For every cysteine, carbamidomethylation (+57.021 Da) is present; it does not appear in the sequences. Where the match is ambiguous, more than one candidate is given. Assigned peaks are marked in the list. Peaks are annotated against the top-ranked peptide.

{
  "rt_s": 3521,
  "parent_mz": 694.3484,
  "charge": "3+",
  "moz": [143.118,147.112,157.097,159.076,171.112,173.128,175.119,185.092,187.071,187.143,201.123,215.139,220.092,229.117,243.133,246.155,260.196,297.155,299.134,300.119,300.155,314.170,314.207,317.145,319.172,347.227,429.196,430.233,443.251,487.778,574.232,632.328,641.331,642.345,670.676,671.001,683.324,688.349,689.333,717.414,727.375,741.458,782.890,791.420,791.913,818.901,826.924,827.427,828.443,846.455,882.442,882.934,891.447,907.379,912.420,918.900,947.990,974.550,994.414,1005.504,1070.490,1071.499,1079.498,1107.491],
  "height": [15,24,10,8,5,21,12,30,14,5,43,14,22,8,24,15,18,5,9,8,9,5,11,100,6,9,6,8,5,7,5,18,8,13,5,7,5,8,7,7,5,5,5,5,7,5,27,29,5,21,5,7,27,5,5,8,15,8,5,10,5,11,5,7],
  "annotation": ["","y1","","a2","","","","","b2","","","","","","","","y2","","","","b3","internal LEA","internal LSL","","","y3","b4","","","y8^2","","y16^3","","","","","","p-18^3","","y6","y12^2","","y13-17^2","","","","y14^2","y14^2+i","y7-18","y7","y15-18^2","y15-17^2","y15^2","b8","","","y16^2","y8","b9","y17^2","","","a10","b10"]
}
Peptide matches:
1. ADLEAQQESLKEEQLSLK and a sodium ion in place of a proton (+21.982 Da), position not fixed by the fragments, 0.90
Measured neutral mass: 2080.023 Da

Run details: The sample comes from Homo sapiens. Peptides were generated by digestion with trypsin. Instrument: Q Exactive, HCD.